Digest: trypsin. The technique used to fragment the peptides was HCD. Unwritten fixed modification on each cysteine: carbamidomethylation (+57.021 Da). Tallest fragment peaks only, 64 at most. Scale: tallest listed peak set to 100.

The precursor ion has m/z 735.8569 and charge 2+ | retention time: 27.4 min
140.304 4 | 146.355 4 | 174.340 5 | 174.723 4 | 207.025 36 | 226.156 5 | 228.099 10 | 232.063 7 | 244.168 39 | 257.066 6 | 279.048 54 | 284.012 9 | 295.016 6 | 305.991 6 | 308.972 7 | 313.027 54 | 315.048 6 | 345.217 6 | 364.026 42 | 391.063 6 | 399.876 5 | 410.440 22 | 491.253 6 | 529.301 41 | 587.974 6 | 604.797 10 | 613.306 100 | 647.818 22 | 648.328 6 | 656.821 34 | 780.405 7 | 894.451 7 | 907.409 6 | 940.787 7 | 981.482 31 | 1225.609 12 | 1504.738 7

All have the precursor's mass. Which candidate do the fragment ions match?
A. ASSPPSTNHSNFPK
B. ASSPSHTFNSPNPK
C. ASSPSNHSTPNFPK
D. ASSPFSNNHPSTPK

D, i.e. ASSPFSNNHPSTPK. Matches among the b and y ions: 4 for A, 4 for B, 4 for C and 9 for D.

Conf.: 0.99
Peak identities: y2-H2O at 226.156, b3-H2O at 228.099, y2 at 244.168, y3 at 345.217, y5 at 529.301, y11-NH3++ at 604.797, y11++ at 613.306, y12-H2O++ at 647.818, y12++ at 656.821, y7 at 780.405, y8 at 894.451, y9 at 981.482, y11 at 1225.609